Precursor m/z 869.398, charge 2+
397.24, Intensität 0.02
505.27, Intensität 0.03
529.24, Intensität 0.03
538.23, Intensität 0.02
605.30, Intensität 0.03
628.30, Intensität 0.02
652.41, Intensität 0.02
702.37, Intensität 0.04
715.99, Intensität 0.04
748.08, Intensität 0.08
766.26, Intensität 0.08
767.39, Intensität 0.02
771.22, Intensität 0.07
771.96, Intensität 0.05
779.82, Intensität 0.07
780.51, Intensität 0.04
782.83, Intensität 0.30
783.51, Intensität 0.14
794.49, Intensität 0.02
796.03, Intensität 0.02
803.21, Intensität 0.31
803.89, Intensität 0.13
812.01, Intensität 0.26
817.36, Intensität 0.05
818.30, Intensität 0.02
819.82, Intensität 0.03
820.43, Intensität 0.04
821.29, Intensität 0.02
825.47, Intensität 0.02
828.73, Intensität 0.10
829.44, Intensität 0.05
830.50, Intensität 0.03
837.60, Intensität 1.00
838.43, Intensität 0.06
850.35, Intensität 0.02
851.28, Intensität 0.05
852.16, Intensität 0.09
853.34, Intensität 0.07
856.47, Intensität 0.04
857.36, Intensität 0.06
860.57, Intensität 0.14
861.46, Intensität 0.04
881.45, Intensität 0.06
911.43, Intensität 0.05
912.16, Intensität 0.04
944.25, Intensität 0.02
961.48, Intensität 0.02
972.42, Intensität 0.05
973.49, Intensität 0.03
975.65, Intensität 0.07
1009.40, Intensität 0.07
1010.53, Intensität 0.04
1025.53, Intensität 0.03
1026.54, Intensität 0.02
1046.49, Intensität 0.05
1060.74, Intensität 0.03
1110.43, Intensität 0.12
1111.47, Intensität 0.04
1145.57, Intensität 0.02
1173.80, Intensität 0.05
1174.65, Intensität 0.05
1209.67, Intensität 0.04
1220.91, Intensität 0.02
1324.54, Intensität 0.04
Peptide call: DQGLDVTKDNM(+15.99)AMQR (moderate); DQGLDVTKDNMAM(+15.99)QR (very weak)
Same sequence; the site is what is uncertain.
Measured neutral mass: 1736.781 Da
Peaks accounted for, taking the likeliest candidate: 782.83 b14^2+; 812.01 y14^2+; 860.57 precursor-H2O^2+; 1110.43 y9; 766.26 y6; 1009.40 y8; 857.36 b8; 881.45 y7; 972.42 b9; 829.44 a8; 1324.54 y11; 1111.47 y9 M+1; 1010.53 y8 M+1; 973.49 b9 M+1; 529.24 b5; 628.30 b6; 767.39 y6 M+1; 397.24 b4-NH3

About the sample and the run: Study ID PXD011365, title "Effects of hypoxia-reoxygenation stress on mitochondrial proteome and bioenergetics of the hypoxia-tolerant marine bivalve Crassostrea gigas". The sample material stems from Magallana gigas. Recorded for this sample: material: gill mitochondria; extract: phosphoprotein-enriched mitochondrial proteins. Peptides were produced with trypsin as the protease. MS2 resolution: low (0.5 m/z tolerance).